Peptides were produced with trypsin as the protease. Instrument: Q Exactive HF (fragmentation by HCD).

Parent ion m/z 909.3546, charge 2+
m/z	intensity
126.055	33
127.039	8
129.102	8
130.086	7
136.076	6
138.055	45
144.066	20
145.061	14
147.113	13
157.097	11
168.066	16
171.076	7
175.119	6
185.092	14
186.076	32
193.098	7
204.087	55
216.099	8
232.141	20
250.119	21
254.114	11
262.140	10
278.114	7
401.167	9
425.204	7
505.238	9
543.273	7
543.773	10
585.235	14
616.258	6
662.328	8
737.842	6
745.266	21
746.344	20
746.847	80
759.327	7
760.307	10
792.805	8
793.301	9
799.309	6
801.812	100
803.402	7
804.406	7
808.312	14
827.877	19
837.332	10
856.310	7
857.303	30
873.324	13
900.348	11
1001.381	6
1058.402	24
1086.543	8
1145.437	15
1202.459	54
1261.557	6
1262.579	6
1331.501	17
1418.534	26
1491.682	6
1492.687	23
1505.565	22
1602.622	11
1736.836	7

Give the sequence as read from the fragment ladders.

A precursor at m/z 909.3546 with charge 2+ means a neutral mass of 1816.695 Da.

Starting from water plus a proton (19.018), the y series reads from the C-terminus:
y1 147.113: +128.095 = K
y2 262.140: +115.027 = D
y3 425.204: +163.064 = Y
y4 585.235: +160.031 = C(+57.02)
y5 745.266: +160.031 = C(+57.02)
y6 873.324: +128.058 = Q
y7 1001.381: +128.057 = Q
y8 1058.402: +57.021 = G
y9 1145.437: +87.035 = S
y10 1202.459: +57.022 = G
y11 1331.501: +129.042 = E
y12 1418.534: +87.033 = S
y13 1505.565: +87.031 = S
y14 1602.622: +97.057 = P
Beyond the last y ion, up to the whole peptide (MH+): 215.08 = a gap (could be N + T, or Q + S, in either order)

b ladder as read from the N-terminus, with a proton (1.007) as the base:
b2 145.061: +144.054 = a gap (could be G + S, in either order)
b3 216.099: +71.038 = A
b? 616.258: +400.159 = a gap, not read here
b? 760.307: +144.049 = a gap (could be G + S, in either order)

From these steps alone: [144.054 Da]APSSEGSGQQC[Carbamidomethyl]C[Carbamidomethyl]YDK.

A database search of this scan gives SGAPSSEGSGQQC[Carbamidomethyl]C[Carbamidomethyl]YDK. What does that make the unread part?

144.054 Da is SG, whose residues add up to 144.053.
Total: 1816.699 Da calculated, 1816.695 Da from the precursor.

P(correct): 0.99
Peak annotations:
* 129.102 = y(1)-H2O
* 130.086 = y(1)-NH3
* 136.076 = immonium Y
* 145.061 = b(2)
* 147.113 = y(1)
* 157.097 = int. PS-CO
* 185.092 = int. PS
* 216.099 = b(3)
* 262.140 = y(2)
* 401.167 = int. PSSE
* 425.204 = y(3)
* 585.235 = y(4)
* 616.258 = b(7)
* 745.266 = y(5)
* 760.307 = b(9)
* 792.805 = y(14)-H2O 2+
* 793.301 = y(14)-NH3 2+
* 801.812 = y(14) 2+
* 837.332 = y(15) 2+
* 873.324 = y(6)
* 900.348 = precursor-H2O 2+
* 1001.381 = y(7)
* 1058.402 = y(8)
* 1145.437 = y(9)
* 1202.459 = y(10)
* 1331.501 = y(11)
* 1418.534 = y(12)
* 1505.565 = y(13)
* 1602.622 = y(14)